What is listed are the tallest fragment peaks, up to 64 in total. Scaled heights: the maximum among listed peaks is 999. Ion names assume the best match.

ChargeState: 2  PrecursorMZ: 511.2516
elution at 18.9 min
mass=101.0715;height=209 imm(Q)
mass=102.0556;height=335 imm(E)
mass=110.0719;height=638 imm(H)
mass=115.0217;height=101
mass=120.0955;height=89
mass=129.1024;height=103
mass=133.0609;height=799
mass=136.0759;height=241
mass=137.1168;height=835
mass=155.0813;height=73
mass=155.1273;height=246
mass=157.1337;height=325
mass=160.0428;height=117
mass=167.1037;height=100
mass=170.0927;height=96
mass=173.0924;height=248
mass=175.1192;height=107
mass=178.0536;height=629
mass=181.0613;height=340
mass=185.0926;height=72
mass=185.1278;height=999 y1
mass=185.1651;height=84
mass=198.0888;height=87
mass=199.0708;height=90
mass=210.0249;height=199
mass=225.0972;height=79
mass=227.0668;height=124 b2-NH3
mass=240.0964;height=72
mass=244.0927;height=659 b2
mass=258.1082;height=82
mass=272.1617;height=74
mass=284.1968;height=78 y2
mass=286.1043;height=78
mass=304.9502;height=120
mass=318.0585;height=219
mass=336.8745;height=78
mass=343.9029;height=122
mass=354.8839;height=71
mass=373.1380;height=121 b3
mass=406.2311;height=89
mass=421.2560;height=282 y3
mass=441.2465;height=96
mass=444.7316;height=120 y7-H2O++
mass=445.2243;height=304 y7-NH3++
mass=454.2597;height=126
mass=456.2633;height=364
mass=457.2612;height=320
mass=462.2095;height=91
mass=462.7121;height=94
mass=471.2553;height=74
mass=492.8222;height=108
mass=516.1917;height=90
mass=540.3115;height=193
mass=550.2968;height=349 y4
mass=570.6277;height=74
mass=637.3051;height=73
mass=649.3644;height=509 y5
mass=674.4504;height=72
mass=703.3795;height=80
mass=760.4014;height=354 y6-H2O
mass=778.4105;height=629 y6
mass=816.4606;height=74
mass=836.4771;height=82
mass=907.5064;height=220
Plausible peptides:
  DQEVEHVR[Label:13C(6)15N(4)] [0.99]
Modified residues: a heavy SILAC label on R8; Error: +2.2 ppm; Share of listed intensity explained: 41%; Neutral mass: 1020.489 Da; Order taken from the database: D1-Q2

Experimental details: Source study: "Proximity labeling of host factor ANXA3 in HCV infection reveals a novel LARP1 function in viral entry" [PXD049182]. Experimental condition: organism: Homo sapiens; hepatitis C virus; strain: Huh7.5; material: cell lysate streptavidin pull-down; extract: biotinylated proteins, streptavidin enrichment, in-gel trypsin digest. Digestion of the proteins employed trypsin. These are HCD spectra acquired on Q Exactive.